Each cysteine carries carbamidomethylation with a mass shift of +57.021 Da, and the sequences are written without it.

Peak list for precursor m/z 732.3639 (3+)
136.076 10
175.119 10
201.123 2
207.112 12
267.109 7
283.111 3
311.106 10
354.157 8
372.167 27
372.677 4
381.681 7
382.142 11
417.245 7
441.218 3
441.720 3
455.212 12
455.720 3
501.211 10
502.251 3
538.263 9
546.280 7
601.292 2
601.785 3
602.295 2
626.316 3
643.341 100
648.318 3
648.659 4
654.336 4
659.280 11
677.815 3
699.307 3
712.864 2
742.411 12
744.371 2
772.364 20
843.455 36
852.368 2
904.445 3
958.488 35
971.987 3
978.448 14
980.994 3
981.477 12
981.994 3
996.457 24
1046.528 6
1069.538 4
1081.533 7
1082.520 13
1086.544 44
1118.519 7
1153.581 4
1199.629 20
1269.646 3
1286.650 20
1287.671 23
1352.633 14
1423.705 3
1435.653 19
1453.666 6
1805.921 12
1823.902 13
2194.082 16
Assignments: 136.076 Y immonium | 175.119 y1 | 201.123 int. SL | 207.112 a2 | 267.109 int. HE | 354.157 b3-18 | 372.167 b3 | 417.245 y3 | 455.212 b8^2 | 501.211 b4 | 546.280 y4 | 626.316 y5-17 | 643.341 y5 | 659.280 b6 | 742.411 y6 | 744.371 a7 | 772.364 b7 | 843.455 y7 | 958.488 y8 | 971.987 y17-18^2 | 978.448 b9-18 | 980.994 y17^2 | 996.457 b9 | 1086.544 y9 | 1199.629 y10 | 1269.646 y11-17 | 1286.650 y11 | 1352.633 b12 | 1423.705 y12 | 1435.653 b13-18 | 1453.666 b13 | 1805.921 y16-18 | 1823.902 y16
Top candidate: AYHESALHSLQDTVPELER
P(correct): 99%
Could also be: none
Modifications: none | Molecular formula: C95H147N27O33 | Calculated mass: 2194.0655 Da | Bond coverage: 15 of 18 | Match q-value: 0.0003 | Precursor neutral mass: 2194.070 Da

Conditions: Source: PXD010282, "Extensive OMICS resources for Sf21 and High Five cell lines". The study covers Spodoptera frugiperda and Trichoplusia ni. The sample: strain: High Five; material: cells; extract: tryptic peptides, high pH reversed-phase prefractionated; method: MaxQuant Andromeda peak list, HCD FTMS. The protease used was trypsin. Multiply charged fragments may be listed at their singly charged m/z, since the data were charge-deconvoluted.